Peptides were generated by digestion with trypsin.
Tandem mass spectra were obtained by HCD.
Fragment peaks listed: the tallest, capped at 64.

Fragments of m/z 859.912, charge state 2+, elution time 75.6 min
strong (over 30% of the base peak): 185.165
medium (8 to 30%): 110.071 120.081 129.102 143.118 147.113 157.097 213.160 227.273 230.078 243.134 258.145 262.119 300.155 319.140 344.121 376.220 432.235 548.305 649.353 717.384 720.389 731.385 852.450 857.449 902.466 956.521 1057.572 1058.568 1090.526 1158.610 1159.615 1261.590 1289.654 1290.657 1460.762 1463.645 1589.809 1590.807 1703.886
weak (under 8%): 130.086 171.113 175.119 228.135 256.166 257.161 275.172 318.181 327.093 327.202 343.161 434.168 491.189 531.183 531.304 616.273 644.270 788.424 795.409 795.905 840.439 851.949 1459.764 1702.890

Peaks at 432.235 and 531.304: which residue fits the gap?
The spacing comes out at 99.069. That corresponds to valine (V), residue mass 99.068.

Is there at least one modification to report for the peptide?
Yes. To be listed: carbamylation on the N-terminus.

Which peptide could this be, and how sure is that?
(carb)-IVSDGNGMNAWVAWR
Estimated confidence: fairly confident, 90%
Next best: -

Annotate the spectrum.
{"a1": 129.102, "b1": 157.097, "y1": 175.119, "b2": 256.166, "y3": 432.235, "y4": 531.304, "y5": 717.384, "y6": 788.424, "y7": 902.466, "y9": 1090.526, "y11": 1261.590, "y13": 1463.645}